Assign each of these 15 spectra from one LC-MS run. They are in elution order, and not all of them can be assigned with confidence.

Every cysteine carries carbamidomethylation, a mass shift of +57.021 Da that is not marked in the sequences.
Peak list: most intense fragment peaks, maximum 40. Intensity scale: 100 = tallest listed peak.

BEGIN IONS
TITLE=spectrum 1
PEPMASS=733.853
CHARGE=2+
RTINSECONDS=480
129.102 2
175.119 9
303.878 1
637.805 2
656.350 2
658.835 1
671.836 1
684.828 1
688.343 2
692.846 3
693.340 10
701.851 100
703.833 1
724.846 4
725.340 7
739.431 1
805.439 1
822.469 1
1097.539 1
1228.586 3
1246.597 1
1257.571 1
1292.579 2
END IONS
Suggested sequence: KCYEM(+15.99)ASHLRR
Estimated confidence: tentative, 60%
Matched peaks:
175.119  y1
637.805  b10-H2O^2+
701.851  prec-CH4SO^2+
724.846  prec-H2O^2+
725.340  prec-NH3^2+
739.431  y6
822.469  y7-CH4SO
1228.586  b10-CH4SO
1292.579  b10

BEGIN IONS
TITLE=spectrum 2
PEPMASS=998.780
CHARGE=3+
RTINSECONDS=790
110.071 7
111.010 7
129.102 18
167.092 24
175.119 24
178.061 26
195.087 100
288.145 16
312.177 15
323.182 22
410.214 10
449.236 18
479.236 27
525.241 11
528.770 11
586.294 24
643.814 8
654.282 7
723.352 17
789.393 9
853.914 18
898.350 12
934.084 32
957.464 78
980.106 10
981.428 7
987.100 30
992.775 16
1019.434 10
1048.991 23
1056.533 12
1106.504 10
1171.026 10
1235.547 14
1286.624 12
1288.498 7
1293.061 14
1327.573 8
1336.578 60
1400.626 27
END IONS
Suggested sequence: GHKSDEEDFQDEYKTEVPHHHHHR
Estimated confidence: firm, 99%
Explained intensity: 86% | Bonds covered: 17 of 23 | Source protein: Sarcoplasmic reticulum histidine-rich calcium-binding protein (HRC, P23327) | Residues: 398-421 | Protein's organism: Homo sapiens
Matched peaks:
110.071  imm H
167.092  a2
175.119  y1
195.087  b2
312.177  y2
323.182  b3
410.214  b4
449.236  y3
479.236  y7^2+
525.241  b5
528.770  y8^2+
586.294  y4
643.814  y10^2+
654.282  b6
723.352  y5
789.393  y12^2+
853.914  y13^2+
898.350  b8
934.084  y22^3+
957.464  y7
992.775  prec-H2O^3+
1019.434  b17^2+
1048.991  y16^2+
1056.533  y8
1106.504  y17^2+
1171.026  y18^2+
1235.547  y19^2+
1286.624  y10
1288.498  b11
1293.061  y20^2+
1327.573  y21-H2O^2+
1336.578  y21^2+
1400.626  y22^2+

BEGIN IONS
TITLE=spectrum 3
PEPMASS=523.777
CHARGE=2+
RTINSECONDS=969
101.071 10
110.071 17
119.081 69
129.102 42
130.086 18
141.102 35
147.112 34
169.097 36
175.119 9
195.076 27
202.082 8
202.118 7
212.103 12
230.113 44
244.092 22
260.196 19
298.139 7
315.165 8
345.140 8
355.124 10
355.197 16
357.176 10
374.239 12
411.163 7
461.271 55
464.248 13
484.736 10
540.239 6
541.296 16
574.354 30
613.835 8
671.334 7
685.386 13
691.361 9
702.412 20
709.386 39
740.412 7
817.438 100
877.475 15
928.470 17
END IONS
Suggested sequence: TQDQISNIK
Estimated confidence: firm, 99%
Explained intensity: 59% | Bonds covered: 7 of 8 | Source protein: LIM and SH3 domain protein 1 (LASP1, Q14847) | Residues: 113-121 | Protein's organism: Homo sapiens
Matched peaks:
101.071  imm Q
129.102  y1-H2O
130.086  y1-NH3
147.112  y1
202.082  int(SN)
202.118  a2
212.103  b2-H2O
230.113  b2
244.092  int(QD)
260.196  y2
315.165  int(ISN)
345.140  b3
357.176  int(DQI)
374.239  y3
461.271  y4
464.248  y8-H2O^2+
574.354  y5
685.386  y6-NH3
702.412  y6
817.438  y7
928.470  y8-NH3

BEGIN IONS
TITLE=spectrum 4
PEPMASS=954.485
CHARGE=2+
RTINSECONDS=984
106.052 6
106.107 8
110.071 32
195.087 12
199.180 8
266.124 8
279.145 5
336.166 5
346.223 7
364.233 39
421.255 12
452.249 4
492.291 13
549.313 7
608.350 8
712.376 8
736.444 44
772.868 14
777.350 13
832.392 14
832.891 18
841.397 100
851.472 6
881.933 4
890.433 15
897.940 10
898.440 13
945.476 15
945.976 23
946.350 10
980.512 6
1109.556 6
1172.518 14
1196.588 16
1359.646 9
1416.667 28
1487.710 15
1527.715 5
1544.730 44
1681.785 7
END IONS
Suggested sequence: IIHGAGYSEEDKRGFTK
Estimated confidence: firm, 99%
Explained intensity: 90% | Bonds covered: 13 of 16 | Source protein: Guanine nucleotide-binding protein subunit alpha-11 (GNA11, P29992) | Residues: 61-77 | Protein's organism: Homo sapiens
Matched peaks:
110.071  imm H
195.087  int(HG)
199.180  a2
266.124  int(HGA)
346.223  b3-H2O
364.233  b3
421.255  b4
452.249  y4
492.291  b5
549.313  b6
608.350  y5
712.376  b7
736.444  y6
772.868  y14^2+
832.392  y15-H2O^2+
832.891  y15-NH3^2+
841.397  y15^2+
851.472  y7
897.940  y16^2+
898.440  y16^2+ isotope
945.476  prec-H2O^2+
945.976  prec-NH3^2+
980.512  y8
1109.556  y9
1172.518  b11
1196.588  y10
1359.646  y11
1416.667  y12
1487.710  y13
1527.715  y14-NH3
1544.730  y14
1681.785  y15

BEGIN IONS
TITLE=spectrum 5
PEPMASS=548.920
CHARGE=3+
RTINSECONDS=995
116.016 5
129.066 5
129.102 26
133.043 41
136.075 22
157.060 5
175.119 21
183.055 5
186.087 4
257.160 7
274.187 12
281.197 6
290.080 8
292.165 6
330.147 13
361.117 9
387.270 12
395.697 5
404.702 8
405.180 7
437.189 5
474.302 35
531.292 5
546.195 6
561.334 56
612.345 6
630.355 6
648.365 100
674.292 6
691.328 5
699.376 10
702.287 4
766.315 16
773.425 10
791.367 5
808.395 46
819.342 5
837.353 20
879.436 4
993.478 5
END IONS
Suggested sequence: YKCEAGGACSSSIVR
Estimated confidence: firm, 98%
Explained intensity: 79% | Bonds covered: 10 of 14 | Source protein: Obscurin (OBSCN, Q5VST9) | Residues: 3165-3179 | Protein's organism: Homo sapiens
Matched peaks:
129.066  int(AG)
133.043  imm C(cam)
136.075  imm Y
175.119  y1
186.087  int(AGG)
257.160  y2-NH3
274.187  y2
290.080  int(CE)
292.165  b2
361.117  int(CEA)
387.270  y3
395.697  y7-H2O^2+
404.702  y7^2+
474.302  y4
561.334  y5
630.355  y6-H2O
648.365  y6
766.315  b7
791.367  y7-NH3
808.395  y7
819.342  b8-H2O
837.353  b8
879.436  y8
993.478  y10

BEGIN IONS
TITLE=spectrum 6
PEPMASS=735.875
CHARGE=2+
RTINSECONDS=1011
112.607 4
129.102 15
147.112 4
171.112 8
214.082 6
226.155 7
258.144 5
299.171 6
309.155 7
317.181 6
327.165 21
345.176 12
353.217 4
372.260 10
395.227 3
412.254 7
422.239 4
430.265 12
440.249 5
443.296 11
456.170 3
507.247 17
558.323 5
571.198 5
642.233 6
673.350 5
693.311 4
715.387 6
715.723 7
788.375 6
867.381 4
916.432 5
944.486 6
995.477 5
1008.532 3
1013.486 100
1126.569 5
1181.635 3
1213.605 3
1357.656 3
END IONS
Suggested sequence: IGSSLPQDDDAPKK
Estimated confidence: firm, 99%
Explained intensity: 76% | Bonds covered: 12 of 13 | Source protein: Transforming acidic coiled-coil-containing protein 2 (TACC2, O95359) | Residues: 2531-2544 | Protein's organism: Homo sapiens
Matched peaks:
129.102  y1-H2O
147.112  y1
171.112  b2
226.155  int(PK)
258.144  b3
317.181  a4
327.165  b4-H2O
345.176  b4
372.260  y3
440.249  b5-H2O
443.296  y4
456.170  int(PQDD)
507.247  y9^2+
558.323  y5
571.198  int(PQDDD)
642.233  int(PQDDDA)
673.350  y6
788.375  y7
916.432  y8
995.477  y9-H2O
1013.486  y9
1126.569  y10
1213.605  y11
1357.656  y13

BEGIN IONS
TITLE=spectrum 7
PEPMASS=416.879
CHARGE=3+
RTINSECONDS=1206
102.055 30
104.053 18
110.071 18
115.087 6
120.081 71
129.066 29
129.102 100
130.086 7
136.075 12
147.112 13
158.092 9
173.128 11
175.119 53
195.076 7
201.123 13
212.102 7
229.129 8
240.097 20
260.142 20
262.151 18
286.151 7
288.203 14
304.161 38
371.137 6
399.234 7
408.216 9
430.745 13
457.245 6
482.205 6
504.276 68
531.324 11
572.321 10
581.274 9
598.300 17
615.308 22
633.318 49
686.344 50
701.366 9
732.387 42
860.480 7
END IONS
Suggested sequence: EQMKVESLER
Estimated confidence: firm, 99%
Explained intensity: 52% | Bonds covered: 6 of 9 | Source protein: Transforming acidic coiled-coil-containing protein 1 (TACC1, O75410) | Residues: 769-778 | Protein's organism: Homo sapiens
Matched peaks:
102.055  a1
104.053  imm M
158.092  y1-NH3
173.128  int(SL-CO)
175.119  y1
201.123  int(SL)
240.097  b2-H2O
260.142  int(MK)
286.151  y2-H2O
304.161  y2
371.137  b3-H2O
399.234  y3-H2O
430.745  y7^2+
504.276  y4
598.300  b5-H2O
615.308  y5-H2O
633.318  y5
732.387  y6
860.480  y7

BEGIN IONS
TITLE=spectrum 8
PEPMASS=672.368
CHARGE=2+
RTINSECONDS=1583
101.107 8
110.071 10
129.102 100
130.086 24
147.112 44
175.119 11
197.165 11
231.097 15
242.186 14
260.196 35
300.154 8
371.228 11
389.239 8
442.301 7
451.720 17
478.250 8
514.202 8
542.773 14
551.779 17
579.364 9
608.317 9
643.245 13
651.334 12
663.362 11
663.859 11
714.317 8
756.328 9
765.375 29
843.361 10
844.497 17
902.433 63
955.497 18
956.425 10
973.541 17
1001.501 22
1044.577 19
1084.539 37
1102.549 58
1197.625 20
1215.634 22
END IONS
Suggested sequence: KLTVHNFDELK
Estimated confidence: firm, 99%
Explained intensity: 81% | Bonds covered: 9 of 10 | Source protein: Collagen alpha-6(VI) chain (COL6A6, A6NMZ7) | Residues: 1155-1165 | Protein's organism: Homo sapiens
Matched peaks:
101.107  a1
110.071  imm H
129.102  y1-H2O
130.086  y1-NH3
147.112  y1
242.186  b2
260.196  y2
371.228  y3-H2O
389.239  y3
442.301  b4
451.720  y7^2+
478.250  b8^2+
514.202  int(HNFD)
542.773  b9^2+
551.779  y9^2+
579.364  b5
608.317  y10^2+
651.334  y5
663.362  prec-H2O^2+
663.859  prec-NH3^2+
765.375  y6
902.433  y7
955.497  b8
1001.501  y8
1084.539  b9
1102.549  y9
1197.625  b10
1215.634  y10

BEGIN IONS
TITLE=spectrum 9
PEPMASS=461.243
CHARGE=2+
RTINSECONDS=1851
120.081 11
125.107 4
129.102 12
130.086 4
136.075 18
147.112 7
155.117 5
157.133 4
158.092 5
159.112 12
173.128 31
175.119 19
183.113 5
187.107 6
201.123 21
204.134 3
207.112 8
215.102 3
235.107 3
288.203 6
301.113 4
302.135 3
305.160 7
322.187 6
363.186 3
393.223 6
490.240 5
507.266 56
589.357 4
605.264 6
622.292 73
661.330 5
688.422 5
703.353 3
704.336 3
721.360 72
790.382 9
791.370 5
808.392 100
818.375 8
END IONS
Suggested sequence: LSVDNAFR
Estimated confidence: firm, 99%
Explained intensity: 82% | Bonds covered: 7 of 7 | Source protein: Microtubule-actin cross-linking factor 1, isoforms 1/2/3/4/5 (MACF1, Q9UPN3) | Residues: 2521-2528 | Protein's organism: Homo sapiens
Matched peaks:
120.081  imm F
158.092  y1-NH3
159.112  int(SV-CO)
173.128  a2
175.119  y1
183.113  b2-H2O
187.107  int(SV)
201.123  b2
215.102  int(VD)
301.113  int(DNA)
302.135  int(SVD)
305.160  y2-NH3
322.187  y2
393.223  y3
490.240  y4-NH3
507.266  y4
605.264  y5-NH3
622.292  y5
703.353  y6-H2O
704.336  y6-NH3
721.360  y6
790.382  y7-H2O
791.370  y7-NH3
808.392  y7

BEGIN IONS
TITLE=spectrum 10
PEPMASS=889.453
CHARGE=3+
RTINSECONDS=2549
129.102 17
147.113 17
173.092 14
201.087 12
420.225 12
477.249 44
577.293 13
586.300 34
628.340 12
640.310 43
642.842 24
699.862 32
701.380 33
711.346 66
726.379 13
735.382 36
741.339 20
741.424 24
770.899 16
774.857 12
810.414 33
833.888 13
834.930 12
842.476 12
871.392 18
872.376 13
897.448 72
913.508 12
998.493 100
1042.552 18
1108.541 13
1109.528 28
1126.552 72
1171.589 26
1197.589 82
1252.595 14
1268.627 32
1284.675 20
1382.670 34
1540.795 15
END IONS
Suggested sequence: ERDKVLTAEELNAAQTSVAYGCIK
Estimated confidence: firm, 99%
Explained intensity: 89% | Bonds covered: 18 of 23 | Source protein: Arginine--tRNA ligase, cytoplasmic (RARS1, P54136) | Residues: 481-504 | Protein's organism: Homo sapiens
Matched peaks:
129.102  y1-H2O
147.113  y1
173.092  int(TA)
201.087  int(AE)
420.225  y3
477.249  y4
577.293  b10-H2O^2+
586.300  b10^2+
628.340  b5
640.310  y5
642.842  b11^2+
699.862  b12^2+
711.346  y6
726.379  b13-H2O^2+
735.382  b13^2+
741.424  b6
770.899  b14^2+
810.414  y7
834.930  b15^2+
842.476  b7
897.448  y8
913.508  b8
998.493  y9
1042.552  b9
1108.541  y10-H2O
1109.528  y10-NH3
1126.552  y10
1171.589  b10
1197.589  y11
1268.627  y12
1284.675  b11
1382.670  y13
1540.795  b14

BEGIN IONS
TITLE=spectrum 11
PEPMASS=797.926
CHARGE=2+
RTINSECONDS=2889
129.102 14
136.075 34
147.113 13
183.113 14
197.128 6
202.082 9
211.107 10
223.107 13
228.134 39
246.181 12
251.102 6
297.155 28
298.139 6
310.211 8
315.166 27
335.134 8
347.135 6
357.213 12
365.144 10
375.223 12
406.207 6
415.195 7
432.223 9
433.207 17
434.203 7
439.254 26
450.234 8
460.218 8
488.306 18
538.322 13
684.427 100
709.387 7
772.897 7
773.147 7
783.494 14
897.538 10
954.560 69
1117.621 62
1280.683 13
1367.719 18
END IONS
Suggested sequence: LNSYYGNVPVIEVK
Estimated confidence: firm, 99%
Explained intensity: 89% | Bonds covered: 11 of 13 | Source protein: Putative pre-mRNA-splicing factor ATP-dependent RNA helicase DHX32 (DHX32, Q7L7V1) | Residues: 225-238 | Protein's organism: Homo sapiens
Matched peaks:
129.102  y1-H2O
136.075  imm Y
147.113  y1
197.128  int(VP)
202.082  int(NS)
211.107  b2-NH3
223.107  int(SY-CO)
228.134  b2
246.181  y2
251.102  int(SY)
297.155  b3-H2O
298.139  b3-NH3
310.211  int(PVI)
315.166  b3
335.134  int(YGN)
347.135  int(NSY-H2O)
357.213  y3-H2O
365.144  int(NSY)
375.223  y3
434.203  int(YGNV)
439.254  int(PVIE)
460.218  b4-H2O
488.306  y4
538.322  int(PVIEV)
684.427  y6
783.494  y7
897.538  y8
954.560  y9
1117.621  y10
1280.683  y11
1367.719  y12

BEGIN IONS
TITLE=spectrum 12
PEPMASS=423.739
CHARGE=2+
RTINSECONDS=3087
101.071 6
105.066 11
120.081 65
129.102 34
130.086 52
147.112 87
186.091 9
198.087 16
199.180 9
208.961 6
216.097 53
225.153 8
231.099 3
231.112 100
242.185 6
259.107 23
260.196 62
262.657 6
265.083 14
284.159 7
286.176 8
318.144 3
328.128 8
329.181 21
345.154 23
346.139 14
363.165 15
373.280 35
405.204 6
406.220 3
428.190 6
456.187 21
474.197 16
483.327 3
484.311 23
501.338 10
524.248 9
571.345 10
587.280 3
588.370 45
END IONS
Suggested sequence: (-17.03)-QFSQILK
Estimated confidence: firm, 99%
Explained intensity: 89% | Bonds covered: 5 of 6 | Source protein: 1,4-alpha-glucan-branching enzyme (GBE1, Q04446) | Residues: 51-57 | Protein's organism: Homo sapiens
Matched peaks:
101.071  imm Q
120.081  imm F
129.102  y1-H2O
130.086  y1-NH3
147.112  y1
198.087  int(SQ-H2O)
216.097  int(SQ)
231.112  a2
242.185  y2-H2O
259.107  b2
260.196  y2
286.176  y5-NH3^2+
318.144  a3
328.128  b3-H2O
329.181  int(SQI)
345.154  int(FSQ-H2O)
346.139  b3
363.165  int(FSQ)
373.280  y3
456.187  b4-H2O
474.197  b4
483.327  y4-H2O
484.311  y4-NH3
501.338  y4
571.345  y5-NH3
587.280  b5
588.370  y5

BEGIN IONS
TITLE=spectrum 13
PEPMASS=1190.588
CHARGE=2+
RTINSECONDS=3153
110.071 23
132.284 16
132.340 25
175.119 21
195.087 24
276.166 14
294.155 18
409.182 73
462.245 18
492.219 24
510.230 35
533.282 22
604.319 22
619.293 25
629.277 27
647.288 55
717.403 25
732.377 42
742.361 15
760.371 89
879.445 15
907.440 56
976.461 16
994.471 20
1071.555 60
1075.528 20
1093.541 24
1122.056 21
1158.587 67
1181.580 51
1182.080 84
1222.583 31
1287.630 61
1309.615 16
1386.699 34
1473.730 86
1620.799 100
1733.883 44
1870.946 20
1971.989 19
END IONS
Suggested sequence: HGVDTHLFSVESPQELAAWTR
Estimated confidence: firm, 99%
Explained intensity: 97% | Bonds covered: 18 of 20 | Source protein: Alpha-1-syntrophin (SNTA1, Q13424) | Residues: 374-394 | Protein's organism: Homo sapiens
Matched peaks:
110.071  imm H
175.119  y1
195.087  b2
276.166  y2
294.155  b3
409.182  b4
462.245  y3
492.219  b5-H2O
510.230  b5
533.282  y4
604.319  y5
619.293  a6
629.277  b6-H2O
647.288  b6
717.403  y6
732.377  a7
742.361  b7-H2O
760.371  b7
879.445  a8
907.440  b8
976.461  b9-H2O
994.471  b9
1071.555  y9
1075.528  b10-H2O
1093.541  b10
1122.056  y20^2+
1158.587  y10
1181.580  prec-H2O^2+
1182.080  prec-NH3^2+
1222.583  b11
1287.630  y11
1309.615  b12
1386.699  y12
1473.730  y13
1620.799  y14
1733.883  y15
1870.946  y16
1971.989  y17

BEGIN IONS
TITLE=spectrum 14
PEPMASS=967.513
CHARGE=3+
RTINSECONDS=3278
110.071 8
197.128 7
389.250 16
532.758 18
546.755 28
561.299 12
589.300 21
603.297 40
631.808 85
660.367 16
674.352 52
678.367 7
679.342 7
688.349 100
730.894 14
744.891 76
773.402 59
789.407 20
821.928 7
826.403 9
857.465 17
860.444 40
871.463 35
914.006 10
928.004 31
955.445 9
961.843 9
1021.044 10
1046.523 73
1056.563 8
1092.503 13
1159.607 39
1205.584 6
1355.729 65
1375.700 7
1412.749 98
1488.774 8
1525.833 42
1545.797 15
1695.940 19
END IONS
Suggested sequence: KERGPEEEHLGILGPVIWAEVGDTIR
Estimated confidence: firm, 99%
Explained intensity: 88% | Bonds covered: 16 of 25 | Source protein: Ceruloplasmin (CP, P00450) | Residues: 437-462 | Protein's organism: Homo sapiens
Matched peaks:
110.071  imm H
197.128  int(PV)
389.250  y3
546.755  b9^2+
561.299  y5
603.297  b10^2+
631.808  b11^2+
660.367  y6
678.367  y12^2+
688.349  b12^2+
744.891  b13^2+
773.402  b14^2+
789.407  y7
821.928  b15^2+
826.403  b7
860.444  y8
871.463  b16^2+
928.004  b17^2+
955.445  b8
961.843  prec-NH3^3+
1021.044  b18^2+
1046.523  y9
1056.563  b19^2+
1092.503  b9
1159.607  y10
1205.584  b10
1355.729  y12
1375.700  b12
1412.749  y13
1488.774  b13
1525.833  y14
1545.797  b14
1695.940  y16

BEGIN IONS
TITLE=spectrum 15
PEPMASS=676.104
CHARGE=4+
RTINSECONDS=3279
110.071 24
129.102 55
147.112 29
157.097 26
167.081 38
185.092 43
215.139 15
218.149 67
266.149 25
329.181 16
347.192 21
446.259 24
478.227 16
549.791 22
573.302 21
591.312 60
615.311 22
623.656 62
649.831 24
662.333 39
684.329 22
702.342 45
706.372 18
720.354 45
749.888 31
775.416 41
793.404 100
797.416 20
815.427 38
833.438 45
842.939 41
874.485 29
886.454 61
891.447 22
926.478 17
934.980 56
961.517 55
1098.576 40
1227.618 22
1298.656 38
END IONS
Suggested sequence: EIKFDSLPSVSSIAEHSVLSEVEAK
Estimated confidence: firm, 99%
Explained intensity: 87% | Bonds covered: 18 of 24 | Source protein: Cardiomyopathy-associated protein 5 (CMYA5, Q8N3K9) | Residues: 1442-1466 | Protein's organism: Homo sapiens
Matched peaks:
110.071  imm H
129.102  y1-H2O
147.112  y1
157.097  int(PS-CO)
167.081  int(PS-H2O)
185.092  int(PS)
215.139  a2
218.149  y2
329.181  y3-H2O
347.192  y3
446.259  y4
478.227  int(KFDS)
549.791  y10^2+
615.311  b5-H2O
623.656  y18^3+
649.831  y12^2+
662.333  y6
702.342  b6-H2O
706.372  y13^2+
720.354  b6
749.888  y14^2+
775.416  y7
793.404  y15^2+
815.427  b7-H2O
833.438  b7
842.939  y16^2+
874.485  y8
886.454  y17^2+
934.980  y18^2+
961.517  y9
1098.576  y10
1227.618  y11
1298.656  y12

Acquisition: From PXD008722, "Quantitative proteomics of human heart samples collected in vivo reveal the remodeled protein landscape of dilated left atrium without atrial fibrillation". The sample was obtained from Homo sapiens. Enzymatic digestion was performed using trypsin. Fragment spectra were generated by HCD and measured on Q Exactive.